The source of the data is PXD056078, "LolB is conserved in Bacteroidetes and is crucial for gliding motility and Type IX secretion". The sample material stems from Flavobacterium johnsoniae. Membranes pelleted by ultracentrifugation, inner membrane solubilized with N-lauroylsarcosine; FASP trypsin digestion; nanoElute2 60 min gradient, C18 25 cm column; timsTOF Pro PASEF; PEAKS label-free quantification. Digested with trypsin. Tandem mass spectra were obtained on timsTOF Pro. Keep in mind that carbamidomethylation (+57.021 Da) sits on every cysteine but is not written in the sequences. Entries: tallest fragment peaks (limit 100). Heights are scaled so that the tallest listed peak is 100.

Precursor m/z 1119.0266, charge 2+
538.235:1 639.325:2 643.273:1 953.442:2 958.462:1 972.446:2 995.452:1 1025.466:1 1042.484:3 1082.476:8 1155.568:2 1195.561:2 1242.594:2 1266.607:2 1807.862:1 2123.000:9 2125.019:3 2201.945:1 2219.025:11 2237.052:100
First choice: TGYSFSNTLAISGGNETTNFR - 0.90
Formula: C96H145N27O35; Cleavages seen: 6 of 20; Observed mass: 2236.039 Da; Order not fixed by the main ion series: T1-Y3, S4-S6, N7-L9, G13-R21
Annotation:
* 538.235 = b5-H2O
* 643.273 = b6
* 953.442 = b9-H2O
* 958.462 = y18++
* 995.452 = y9
* 1025.466 = b10-NH3
* 1042.484 = b10
* 1082.476 = y10
* 1155.568 = b11
* 1195.561 = y11
* 1242.594 = b12
* 1266.607 = y12
* 2237.052 = parent